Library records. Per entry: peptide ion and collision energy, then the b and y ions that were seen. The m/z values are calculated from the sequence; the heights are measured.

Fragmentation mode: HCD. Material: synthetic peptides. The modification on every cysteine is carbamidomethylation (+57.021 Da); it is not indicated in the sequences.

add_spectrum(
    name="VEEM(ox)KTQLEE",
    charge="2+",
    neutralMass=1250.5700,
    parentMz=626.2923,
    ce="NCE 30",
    ions=[
    (148.06,66,"y1"),
    (229.12,100,"b2"),
    (277.10,31,"y2"),
    (358.16,20,"b3"),
    (505.20,19,"b4"),
    (747.39,33,"y6"),
    (862.40,31,"b7"),
    (894.42,33,"y7"),
    (975.48,35,"b8"),
    (1023.47,64,"y8")
]
)

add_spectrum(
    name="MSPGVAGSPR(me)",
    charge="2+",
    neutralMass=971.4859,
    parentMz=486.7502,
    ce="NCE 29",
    ions=[
    (189.13,2,"y1"),
    (219.08,5,"b2"),
    (286.19,2,"y2"),
    (373.15,1,"b4"),
    (373.22,2,"y3"),
    (377.71,100,"y8^2"),
    (421.23,5,"y9^2"),
    (430.24,21,"y4"),
    (472.22,2,"b5"),
    (501.28,42,"y5"),
    (600.35,11,"y6"),
    (657.37,23,"y7"),
    (754.42,18,"y8"),
    (841.45,2,"y9")
]
)

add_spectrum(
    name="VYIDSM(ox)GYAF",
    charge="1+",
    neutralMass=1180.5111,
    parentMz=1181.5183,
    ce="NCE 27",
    ions=[
    (166.09,3,"y1"),
    (237.12,14,"y2"),
    (263.14,97,"b2"),
    (376.22,21,"b3"),
    (400.19,9,"y3"),
    (457.21,10,"y4"),
    (491.25,52,"b4"),
    (578.28,35,"b5"),
    (604.24,42,"y5"),
    (691.28,47,"y6"),
    (725.32,51,"b6"),
    (782.34,100,"b7"),
    (806.30,14,"y7"),
    (919.39,23,"y8"),
    (945.40,77,"b8"),
    (1016.44,45,"b9"),
    (1082.45,4,"y9")
]
)

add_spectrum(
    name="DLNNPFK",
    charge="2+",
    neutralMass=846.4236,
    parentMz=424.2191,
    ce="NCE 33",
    ions=[
    (147.11,37,"y1"),
    (229.12,22,"b2"),
    (294.18,20,"y2"),
    (343.16,5,"b3"),
    (366.71,1,"y6^2"),
    (391.23,100,"y3"),
    (457.20,3,"b4"),
    (505.28,23,"y4"),
    (619.32,100,"y5"),
    (732.40,3,"y6")
]
)

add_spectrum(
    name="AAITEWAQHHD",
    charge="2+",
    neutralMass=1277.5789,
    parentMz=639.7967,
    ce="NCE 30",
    ions=[
    (143.08,21,"b2"),
    (256.17,28,"b3"),
    (271.10,26,"y2"),
    (357.21,28,"b4"),
    (397.17,7,"y6^2"),
    (408.16,44,"y3"),
    (461.69,5,"y7^2"),
    (486.26,11,"b5"),
    (512.22,69,"y8^2"),
    (536.22,19,"y4"),
    (568.76,54,"y9^2"),
    (604.28,19,"y10^2"),
    (607.26,64,"y5"),
    (672.34,8,"b6"),
    (793.34,91,"y6"),
    (922.38,46,"y7"),
    (1023.43,100,"y8"),
    (1136.51,12,"y9")
]
)

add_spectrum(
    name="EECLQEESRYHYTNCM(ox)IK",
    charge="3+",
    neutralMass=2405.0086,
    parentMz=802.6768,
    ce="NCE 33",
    ions=[
    (147.11,37,"y1"),
    (259.09,42,"b2"),
    (260.20,19,"y2"),
    (407.23,7,"y3"),
    (419.12,51,"b3"),
    (532.21,4,"b4"),
    (541.74,5,"y8^2"),
    (567.26,7,"y4"),
    (581.25,4,"b9^2"),
    (681.31,7,"y5"),
    (701.32,9,"y10^2"),
    (731.31,18,"b11^2"),
    (744.84,47,"y11^2"),
    (782.35,44,"y6"),
    (809.36,35,"y12^2"),
    (812.84,7,"b12^2"),
    (863.36,5,"b13^2"),
    (873.88,88,"y13^2"),
    (920.38,16,"b14^2"),
    (937.91,100,"y14^2"),
    (945.42,53,"y7"),
    (994.45,60,"y15^2"),
    (1074.47,51,"y16^2"),
    (1082.48,7,"y8"),
    (1245.54,5,"y9")
]
)

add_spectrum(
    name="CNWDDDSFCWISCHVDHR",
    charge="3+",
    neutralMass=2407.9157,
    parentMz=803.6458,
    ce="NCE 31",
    ions=[
    (175.12,22,"y1"),
    (275.08,38,"b2"),
    (312.18,100,"y2"),
    (427.20,13,"y3"),
    (455.70,4,"y7^2"),
    (461.16,8,"b3"),
    (526.27,9,"y4"),
    (605.28,4,"y9^2"),
    (663.33,20,"y5"),
    (685.30,11,"y10^2"),
    (758.83,10,"y11^2"),
    (802.35,18,"y12^2"),
    (823.36,12,"y6"),
    (859.86,10,"y13^2"),
    (910.39,46,"y7"),
    (917.38,16,"y14^2"),
    (974.89,30,"y15^2"),
    (1023.48,22,"y8"),
    (1067.93,20,"y16^2"),
    (1124.95,3,"y17^2"),
    (1209.56,13,"y9"),
    (1369.59,5,"y10")
]
)

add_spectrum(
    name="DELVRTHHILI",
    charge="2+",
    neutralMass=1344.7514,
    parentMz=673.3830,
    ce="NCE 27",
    ions=[
    (245.19,4,"y2"),
    (494.75,93,"b8^2"),
    (495.33,7,"y4"),
    (551.29,100,"b9^2"),
    (607.84,79,"b10^2"),
    (615.87,11,"y10^2"),
    (851.44,21,"b7"),
    (988.50,11,"b8")
]
)

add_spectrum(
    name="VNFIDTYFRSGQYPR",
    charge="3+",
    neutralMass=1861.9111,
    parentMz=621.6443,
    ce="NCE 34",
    ions=[
    (175.12,50,"y1"),
    (214.12,63,"b2"),
    (272.17,11,"y2"),
    (361.19,16,"b3"),
    (435.24,5,"y3"),
    (474.27,2,"b4"),
    (505.76,8,"y8^2"),
    (587.29,11,"y9^2"),
    (620.32,6,"y5"),
    (637.82,97,"y10^2"),
    (695.33,100,"y11^2"),
    (707.35,12,"y6"),
    (751.87,71,"y12^2"),
    (825.41,77,"y13^2"),
    (882.43,49,"y14^2"),
    (1156.58,5,"b9")
]
)

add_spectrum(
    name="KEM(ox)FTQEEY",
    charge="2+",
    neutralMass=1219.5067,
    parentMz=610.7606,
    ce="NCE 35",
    ions=[
    (182.08,100,"y1"),
    (258.14,3,"b2"),
    (311.12,2,"y2"),
    (327.15,3,"b5^2"),
    (391.18,1,"b6^2"),
    (405.18,10,"b3"),
    (455.70,2,"b7^2"),
    (552.25,12,"b4"),
    (653.30,13,"b5"),
    (781.35,17,"b6"),
    (910.40,16,"b7"),
    (1039.44,7,"b8")
]
)

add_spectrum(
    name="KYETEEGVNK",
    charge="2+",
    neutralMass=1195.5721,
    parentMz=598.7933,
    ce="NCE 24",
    ions=[
    (147.11,14,"y1"),
    (261.16,28,"y2"),
    (292.17,18,"b2"),
    (360.22,1,"y3"),
    (417.25,16,"y4"),
    (421.21,14,"b3"),
    (522.26,2,"b4"),
    (534.75,4,"y9^2"),
    (546.29,12,"y5"),
    (651.30,9,"b5"),
    (675.33,5,"y6"),
    (776.38,26,"y7"),
    (780.34,11,"b6"),
    (837.36,6,"b7"),
    (905.42,53,"y8"),
    (936.43,29,"b8"),
    (1050.47,14,"b9"),
    (1068.48,100,"y9")
]
)

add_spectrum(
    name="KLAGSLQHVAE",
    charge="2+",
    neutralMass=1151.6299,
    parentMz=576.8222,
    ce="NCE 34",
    ions=[
    (148.06,11,"y1"),
    (219.10,14,"y2"),
    (242.19,11,"b2"),
    (313.22,5,"b3"),
    (318.17,3,"y3"),
    (349.71,2,"b7^2"),
    (370.24,1,"b4"),
    (418.24,100,"b8^2"),
    (455.22,22,"y4"),
    (456.23,3,"y9^2"),
    (467.78,26,"b9^2"),
    (503.30,15,"b10^2"),
    (570.36,6,"b6"),
    (583.28,3,"y5"),
    (696.37,2,"y6"),
    (698.42,53,"b7"),
    (783.40,2,"y7"),
    (835.48,25,"b8"),
    (840.42,7,"y8"),
    (911.46,20,"y9"),
    (934.55,3,"b9"),
    (1024.54,9,"y10")
]
)